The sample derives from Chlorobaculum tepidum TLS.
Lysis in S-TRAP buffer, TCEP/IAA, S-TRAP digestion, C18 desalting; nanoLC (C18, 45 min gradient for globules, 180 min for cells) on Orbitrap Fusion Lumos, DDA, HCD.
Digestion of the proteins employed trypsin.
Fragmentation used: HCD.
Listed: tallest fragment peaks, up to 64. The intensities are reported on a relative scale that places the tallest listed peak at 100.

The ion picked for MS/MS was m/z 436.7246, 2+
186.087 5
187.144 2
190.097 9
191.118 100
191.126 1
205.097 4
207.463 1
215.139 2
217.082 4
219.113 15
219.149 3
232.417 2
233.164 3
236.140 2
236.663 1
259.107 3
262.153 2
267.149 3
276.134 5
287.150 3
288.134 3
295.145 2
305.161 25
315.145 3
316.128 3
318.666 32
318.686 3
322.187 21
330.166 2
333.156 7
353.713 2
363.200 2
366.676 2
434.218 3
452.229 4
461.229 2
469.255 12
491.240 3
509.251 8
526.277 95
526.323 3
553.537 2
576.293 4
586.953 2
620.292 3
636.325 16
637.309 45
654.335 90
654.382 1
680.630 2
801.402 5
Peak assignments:
* 322.19 = y2
* 469.26 = y3
* 526.28 = y4
* 654.34 = y5
* 801.40 = y6
* 219.11 = b2
* 305.16 = y2-17
* 452.23 = y3-17
* 509.25 = y4-17
* 637.31 = y5-17
* 191.12 = a2
* 186.09 = int(QG)
* 205.10 = int(GF)
* 267.15 = int(FF-28)
* 276.13 = int(FQ)
* 295.15 = int(FF)
* 333.16 = int(FQG)
Peptide matches:
  AFQGFFR [almost certain]
Modified residues: none; Elemental formula: C43H57N11O9; Theoretical neutral mass: 871.4341 Da; Error: +0.7 ppm; Share of listed intensity explained: 77%; Backbone bonds with an ion: 5 of 6; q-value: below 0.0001; Source protein: L-cysteine S-thiosulfotransferase subunit SoxA (soxA, Q8KDM7); Species: Chlorobaculum tepidum; Precursor neutral mass: 871.435 Da; Stretches of unproven order: F6-R7